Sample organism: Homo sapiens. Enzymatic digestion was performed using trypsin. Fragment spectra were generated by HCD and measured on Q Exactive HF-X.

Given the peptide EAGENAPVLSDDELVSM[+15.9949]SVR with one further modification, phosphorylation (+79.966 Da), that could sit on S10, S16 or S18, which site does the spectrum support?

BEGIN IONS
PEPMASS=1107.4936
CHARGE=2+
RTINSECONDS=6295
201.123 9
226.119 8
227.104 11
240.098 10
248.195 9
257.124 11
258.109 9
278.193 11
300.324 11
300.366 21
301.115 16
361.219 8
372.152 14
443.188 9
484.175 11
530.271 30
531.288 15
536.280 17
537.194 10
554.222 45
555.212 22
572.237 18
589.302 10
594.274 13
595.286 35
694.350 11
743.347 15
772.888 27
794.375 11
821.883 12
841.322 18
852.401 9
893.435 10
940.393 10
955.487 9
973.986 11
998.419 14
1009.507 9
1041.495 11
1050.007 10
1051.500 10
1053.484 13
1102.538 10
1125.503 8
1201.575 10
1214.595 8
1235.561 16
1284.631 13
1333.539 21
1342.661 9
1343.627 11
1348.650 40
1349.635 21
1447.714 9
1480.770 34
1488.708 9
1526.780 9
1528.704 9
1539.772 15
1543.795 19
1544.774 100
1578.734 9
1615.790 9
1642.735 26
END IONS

Ion(s) y5 at 595.286, y6 at 694.350 and y9 at 1051.500: match for S10, no match for S16. Placement on S10 fits y5 at 595.286, y6 at 694.350 and y9 at 1051.500; placement on S18 does not. Modification site S10, peptide EAGENAPVLS[+79.9663]DDELVSM[+15.9949]SVR.

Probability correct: 0.99
Peak assignments:
b3-H2O 240.098
b3 258.109
internal-GEN 301.115
y3 361.219
internal-AGEN 372.152
b5-NH3 484.175
y5-CH4SO 531.288
b6-H2O 554.222
b6-NH3 555.212
b6 572.237
y5 595.286
y6 694.350
y14-H3PO4++ 772.888
y14++ 821.883
y9 1051.500
y10-CH4SO 1102.538
y11-H3PO4 1235.561
y11 1333.539
y12-H3PO4 1348.650
y13-H3PO4 1447.714
y14-H3PO4 1544.774
y14-CH4SO 1578.734
y15-H3PO4 1615.790
y14 1642.735